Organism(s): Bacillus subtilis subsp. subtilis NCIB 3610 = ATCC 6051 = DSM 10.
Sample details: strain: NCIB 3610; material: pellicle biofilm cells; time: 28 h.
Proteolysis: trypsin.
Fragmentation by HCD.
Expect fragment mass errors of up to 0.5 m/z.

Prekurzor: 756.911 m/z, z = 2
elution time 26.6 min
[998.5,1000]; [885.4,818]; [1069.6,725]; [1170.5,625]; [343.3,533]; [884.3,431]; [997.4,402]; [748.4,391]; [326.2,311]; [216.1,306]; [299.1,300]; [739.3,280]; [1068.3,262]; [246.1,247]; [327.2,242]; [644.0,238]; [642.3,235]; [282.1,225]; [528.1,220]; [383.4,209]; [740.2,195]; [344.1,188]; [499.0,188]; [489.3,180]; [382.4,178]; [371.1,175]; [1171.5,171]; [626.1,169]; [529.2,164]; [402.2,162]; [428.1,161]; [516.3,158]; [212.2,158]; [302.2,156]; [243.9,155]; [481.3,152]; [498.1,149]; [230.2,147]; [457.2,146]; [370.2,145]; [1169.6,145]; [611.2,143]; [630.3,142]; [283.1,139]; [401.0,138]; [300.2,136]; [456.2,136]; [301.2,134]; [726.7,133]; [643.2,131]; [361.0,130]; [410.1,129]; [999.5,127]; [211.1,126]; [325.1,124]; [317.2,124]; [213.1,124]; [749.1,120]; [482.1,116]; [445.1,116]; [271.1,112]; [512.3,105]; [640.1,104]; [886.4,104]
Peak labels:
mz,ion
246.1,y(2) +AR
343.3,y(3) +P
457.2,y(4) +N
528.1,y(5) +A
642.3,y(6) +N
884.3,y(8) +EL
997.4,y(9) +L
1169.6,y(11) +TA
230.2,b(2) +KT
344.1,b(3) +N
445.1,b(4) +T
516.3,b(5) +A
1170.5,b(11)
325.1,y(3)-H2O
326.2,b(3)-H2O
428.1,b(4)-NH3
498.1,b(5)-H2O
611.2,b(6)-H2O
643.2,y(6) M+1
1171.5,b(11) M+1
Best candidate: KTNTALELNANPAR
Reliability: near certain
Modified residues: none
Formula: C63H109N21O22
Theoretical neutral mass: 1511.8056 Da
Share of listed intensity explained: 33%
Bonds covered: 10 of 13
Neutral mass: 1511.807 Da